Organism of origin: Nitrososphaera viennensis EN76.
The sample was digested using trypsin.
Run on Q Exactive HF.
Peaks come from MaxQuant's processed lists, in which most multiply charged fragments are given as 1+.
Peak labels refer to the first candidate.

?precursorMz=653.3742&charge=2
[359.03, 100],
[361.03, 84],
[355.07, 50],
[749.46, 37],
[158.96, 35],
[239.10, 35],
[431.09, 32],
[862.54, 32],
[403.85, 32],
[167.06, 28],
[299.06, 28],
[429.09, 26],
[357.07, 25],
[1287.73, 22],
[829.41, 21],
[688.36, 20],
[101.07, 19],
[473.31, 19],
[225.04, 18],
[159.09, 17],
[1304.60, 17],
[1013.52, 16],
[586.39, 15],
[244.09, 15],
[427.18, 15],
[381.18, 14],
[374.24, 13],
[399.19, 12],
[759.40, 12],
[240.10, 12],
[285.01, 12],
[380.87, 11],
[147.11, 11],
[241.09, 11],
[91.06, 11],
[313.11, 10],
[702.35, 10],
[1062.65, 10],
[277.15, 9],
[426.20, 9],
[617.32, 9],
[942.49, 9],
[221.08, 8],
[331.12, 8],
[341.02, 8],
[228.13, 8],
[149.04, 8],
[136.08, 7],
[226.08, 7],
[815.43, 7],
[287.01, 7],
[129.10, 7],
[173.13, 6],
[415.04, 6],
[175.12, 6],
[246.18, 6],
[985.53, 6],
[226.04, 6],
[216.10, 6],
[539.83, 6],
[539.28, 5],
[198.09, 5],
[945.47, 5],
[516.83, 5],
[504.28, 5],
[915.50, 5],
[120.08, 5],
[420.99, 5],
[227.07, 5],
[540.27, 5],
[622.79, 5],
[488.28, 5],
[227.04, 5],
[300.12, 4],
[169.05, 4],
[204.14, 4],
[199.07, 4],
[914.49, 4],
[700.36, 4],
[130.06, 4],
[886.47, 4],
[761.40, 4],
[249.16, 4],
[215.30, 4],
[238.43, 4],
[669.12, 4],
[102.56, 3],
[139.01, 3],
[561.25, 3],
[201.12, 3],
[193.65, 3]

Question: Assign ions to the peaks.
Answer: 147.11 = y1, 246.18 = y2, 374.24 = y3, 473.31 = y4, 586.39 = y5, 749.46 = y6, 862.54 = y7, 1062.65 = y9, 244.09 = b2, 331.12 = b3, 129.10 = y1-H2O, 226.08 = b2-H2O, 227.07 = b2-NH3, 313.11 = b3-H2O, 426.20 = b4-H2O, 427.18 = b4-NH3, 539.28 = b5-H2O, 540.27 = b5-NH3, 702.35 = b6-H2O, 815.43 = b7-H2O, 914.49 = b8-H2O, 101.07 = a1, 216.10 = a2, 504.28 = internal YIVQ, 136.08 = immonium Y

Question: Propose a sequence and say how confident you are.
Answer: QDSILYIVQVK - 99%

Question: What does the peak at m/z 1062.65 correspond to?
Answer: m/z 1062.65, ion y9, the last 9 residues (SILYIVQVK), charge 1+.